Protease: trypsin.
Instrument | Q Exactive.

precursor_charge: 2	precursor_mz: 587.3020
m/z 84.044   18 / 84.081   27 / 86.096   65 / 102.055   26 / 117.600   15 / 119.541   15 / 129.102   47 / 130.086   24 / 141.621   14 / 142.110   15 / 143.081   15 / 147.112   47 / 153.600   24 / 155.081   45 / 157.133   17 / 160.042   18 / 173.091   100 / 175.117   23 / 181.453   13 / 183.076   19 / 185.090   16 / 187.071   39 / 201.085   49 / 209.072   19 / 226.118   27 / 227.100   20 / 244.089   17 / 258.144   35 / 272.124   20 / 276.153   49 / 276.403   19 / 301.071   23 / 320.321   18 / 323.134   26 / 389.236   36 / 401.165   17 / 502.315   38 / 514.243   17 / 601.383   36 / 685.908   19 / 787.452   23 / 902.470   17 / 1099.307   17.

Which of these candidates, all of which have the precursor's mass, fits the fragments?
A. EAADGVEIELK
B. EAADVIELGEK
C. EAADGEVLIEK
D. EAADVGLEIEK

Answer C: EAADGEVLIEK.

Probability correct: 0.99
Interpreted peaks: {"84.044": "E-H2O immonium", "84.081": "K-NH3 immonium", "86.096": "L/I immonium", "102.055": "a1", "129.102": "y1-H2O", "130.086": "y1-NH3", "143.081": "internal-AA", "147.112": "y1", "173.091": "a2", "183.076": "b2-H2O", "187.071": "internal-AD", "201.085": "b2", "244.089": "internal-ADG", "258.144": "y2-H2O", "272.124": "b3", "276.153": "y2", "389.236": "y3", "401.165": "internal-DGEV", "502.315": "y4", "601.383": "y5", "787.452": "y7", "902.470": "y8"}